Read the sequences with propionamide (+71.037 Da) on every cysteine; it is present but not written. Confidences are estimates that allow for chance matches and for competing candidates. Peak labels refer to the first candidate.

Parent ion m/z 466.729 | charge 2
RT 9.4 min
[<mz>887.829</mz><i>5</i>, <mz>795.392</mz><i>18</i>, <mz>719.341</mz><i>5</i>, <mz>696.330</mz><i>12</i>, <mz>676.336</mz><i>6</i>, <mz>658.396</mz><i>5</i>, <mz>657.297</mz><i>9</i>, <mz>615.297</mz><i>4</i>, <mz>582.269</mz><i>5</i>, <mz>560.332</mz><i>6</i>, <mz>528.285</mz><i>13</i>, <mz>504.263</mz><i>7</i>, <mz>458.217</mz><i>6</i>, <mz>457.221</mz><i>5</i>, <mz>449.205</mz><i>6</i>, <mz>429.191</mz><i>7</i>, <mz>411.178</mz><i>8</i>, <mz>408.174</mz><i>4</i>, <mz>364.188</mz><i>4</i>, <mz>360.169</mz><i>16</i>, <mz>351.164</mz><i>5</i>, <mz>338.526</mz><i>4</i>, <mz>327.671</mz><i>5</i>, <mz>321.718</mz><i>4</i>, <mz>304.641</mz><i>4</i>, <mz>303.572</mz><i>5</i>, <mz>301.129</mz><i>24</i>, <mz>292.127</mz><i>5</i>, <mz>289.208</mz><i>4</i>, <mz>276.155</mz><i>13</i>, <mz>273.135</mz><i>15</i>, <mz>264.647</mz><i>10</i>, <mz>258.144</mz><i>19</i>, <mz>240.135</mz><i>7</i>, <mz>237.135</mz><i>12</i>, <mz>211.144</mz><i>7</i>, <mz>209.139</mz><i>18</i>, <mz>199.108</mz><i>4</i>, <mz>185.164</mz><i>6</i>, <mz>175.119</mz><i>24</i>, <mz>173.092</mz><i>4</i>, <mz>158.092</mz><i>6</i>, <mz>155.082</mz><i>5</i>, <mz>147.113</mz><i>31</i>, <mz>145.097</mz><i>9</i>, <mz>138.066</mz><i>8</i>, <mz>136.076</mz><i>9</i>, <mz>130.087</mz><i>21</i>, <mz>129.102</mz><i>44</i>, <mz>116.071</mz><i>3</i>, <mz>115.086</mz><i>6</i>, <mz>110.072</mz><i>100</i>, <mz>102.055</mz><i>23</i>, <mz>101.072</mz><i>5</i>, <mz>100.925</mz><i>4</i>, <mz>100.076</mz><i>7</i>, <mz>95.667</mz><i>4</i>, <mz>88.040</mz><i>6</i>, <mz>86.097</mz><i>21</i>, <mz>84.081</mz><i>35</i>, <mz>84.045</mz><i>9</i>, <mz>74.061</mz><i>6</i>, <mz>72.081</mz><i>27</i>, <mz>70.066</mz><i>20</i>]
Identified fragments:
* 147.113 = y1 +K
* 276.155 = y2 +E
* 504.263 = y4 +VE
* 795.392 = y6 +YQ
* 301.129 = b2 +HY
* 429.191 = b3 +Q
* 657.297 = b5 +VE
* 129.102 = y1-H2O
* 130.087 = y1-NH3
* 258.144 = y2-H2O
* 615.297 = y5-NH3
* 411.178 = b3-H2O
* 273.135 = a2
* 458.217 = prec-NH3²⁺
* 292.127 = int(YQ)
* 72.081 = imm V
* 84.045 = imm E-H2O
* 84.081 = imm K-NH3
* 101.072 = imm Q
* 102.055 = imm E
* 110.072 = imm H
* 136.076 = imm Y
Possible peptides: {"HYQVEEK": "98%"}
Mods: none
Formula: C41H61N11O14
Calculated monoisotopic mass: 931.4399 Da

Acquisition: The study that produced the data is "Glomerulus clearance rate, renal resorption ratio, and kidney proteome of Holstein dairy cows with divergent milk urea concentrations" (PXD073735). This one is from Bos taurus. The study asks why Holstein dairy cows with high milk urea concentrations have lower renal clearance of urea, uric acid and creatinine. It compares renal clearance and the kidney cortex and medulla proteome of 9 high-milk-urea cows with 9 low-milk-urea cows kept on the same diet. The sample: strain: German Holstein; material: kidney cortex and medulla; medium: total mixed ration, 15% crude protein. Proteins were proteolysed with trypsin. Note that the instrument was Q Exactive HF.